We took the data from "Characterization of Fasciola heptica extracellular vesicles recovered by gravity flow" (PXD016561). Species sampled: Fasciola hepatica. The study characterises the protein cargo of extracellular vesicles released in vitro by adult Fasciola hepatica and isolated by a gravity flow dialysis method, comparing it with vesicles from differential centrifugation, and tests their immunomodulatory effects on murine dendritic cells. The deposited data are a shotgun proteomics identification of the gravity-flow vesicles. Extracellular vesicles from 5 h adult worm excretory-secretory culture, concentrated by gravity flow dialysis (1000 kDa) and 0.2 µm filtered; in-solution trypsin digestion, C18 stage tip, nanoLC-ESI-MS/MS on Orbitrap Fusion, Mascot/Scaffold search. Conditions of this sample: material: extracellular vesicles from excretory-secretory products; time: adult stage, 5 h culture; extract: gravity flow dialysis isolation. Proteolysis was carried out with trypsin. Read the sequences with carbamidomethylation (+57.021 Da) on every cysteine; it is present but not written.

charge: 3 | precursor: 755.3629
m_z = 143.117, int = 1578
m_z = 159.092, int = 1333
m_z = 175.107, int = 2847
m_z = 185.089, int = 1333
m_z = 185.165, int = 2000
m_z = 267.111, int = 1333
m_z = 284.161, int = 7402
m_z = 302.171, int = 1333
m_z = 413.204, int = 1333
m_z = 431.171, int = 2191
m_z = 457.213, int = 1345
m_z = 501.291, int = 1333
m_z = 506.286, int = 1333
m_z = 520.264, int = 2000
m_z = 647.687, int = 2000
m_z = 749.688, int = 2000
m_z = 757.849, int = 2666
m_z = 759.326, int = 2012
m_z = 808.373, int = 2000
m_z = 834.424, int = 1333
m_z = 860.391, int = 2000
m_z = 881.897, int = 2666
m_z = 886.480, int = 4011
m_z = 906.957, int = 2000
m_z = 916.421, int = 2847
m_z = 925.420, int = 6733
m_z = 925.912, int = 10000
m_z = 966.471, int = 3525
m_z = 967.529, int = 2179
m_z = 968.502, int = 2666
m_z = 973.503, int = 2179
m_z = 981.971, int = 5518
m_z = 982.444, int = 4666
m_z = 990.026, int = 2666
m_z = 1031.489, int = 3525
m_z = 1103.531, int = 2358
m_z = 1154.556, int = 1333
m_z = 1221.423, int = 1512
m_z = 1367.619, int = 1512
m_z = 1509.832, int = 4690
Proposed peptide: TTVISFTFGEEFKEETADGR
Confidence in the match: probable, 90%
Competing matches: -
Modifications: none
Chemical formula: C100H150N24O36
Cleavages seen: 7 of 19
Matched peaks: 1367.619 y12; 757.849 y13(2+); 808.373 y14(2+); 881.897 y15(2+); 925.420 y16(2+); 981.971 y17(2+); 1031.489 y18(2+); 302.171 b3; 759.326 y7-18; 916.421 y16-18(2+); 185.089 b2-18; 284.161 b3-18; 175.107 a2; 749.688 p-17(3+)